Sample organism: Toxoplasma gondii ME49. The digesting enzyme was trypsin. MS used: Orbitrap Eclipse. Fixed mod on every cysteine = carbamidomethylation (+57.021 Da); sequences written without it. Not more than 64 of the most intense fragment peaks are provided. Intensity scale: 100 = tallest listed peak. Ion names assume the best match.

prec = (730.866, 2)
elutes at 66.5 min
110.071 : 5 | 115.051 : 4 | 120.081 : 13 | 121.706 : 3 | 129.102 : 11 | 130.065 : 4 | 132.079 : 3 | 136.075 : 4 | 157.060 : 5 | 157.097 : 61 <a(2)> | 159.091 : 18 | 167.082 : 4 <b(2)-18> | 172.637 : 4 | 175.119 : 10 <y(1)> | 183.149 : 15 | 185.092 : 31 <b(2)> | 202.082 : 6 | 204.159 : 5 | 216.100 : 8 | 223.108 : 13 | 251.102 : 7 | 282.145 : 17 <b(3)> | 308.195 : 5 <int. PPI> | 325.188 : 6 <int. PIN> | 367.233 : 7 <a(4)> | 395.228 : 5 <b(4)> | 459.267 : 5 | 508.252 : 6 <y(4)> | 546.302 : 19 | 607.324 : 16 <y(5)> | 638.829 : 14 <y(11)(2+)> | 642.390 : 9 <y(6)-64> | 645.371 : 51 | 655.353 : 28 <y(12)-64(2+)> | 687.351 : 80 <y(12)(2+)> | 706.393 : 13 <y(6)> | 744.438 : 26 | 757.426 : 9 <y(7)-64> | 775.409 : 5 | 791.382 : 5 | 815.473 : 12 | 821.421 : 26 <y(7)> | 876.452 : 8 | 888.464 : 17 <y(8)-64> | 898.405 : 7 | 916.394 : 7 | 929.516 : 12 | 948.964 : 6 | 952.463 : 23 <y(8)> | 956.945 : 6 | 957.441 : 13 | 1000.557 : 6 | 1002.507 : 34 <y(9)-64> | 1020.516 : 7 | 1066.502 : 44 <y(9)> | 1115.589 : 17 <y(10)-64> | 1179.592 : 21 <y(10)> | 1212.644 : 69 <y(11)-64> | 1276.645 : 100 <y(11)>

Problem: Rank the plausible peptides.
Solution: SPPINMDVVVM[+15.9949]SR
Confidence in the match: 99%
Could also be: nothing close

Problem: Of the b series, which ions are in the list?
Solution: b2, b3 and b4.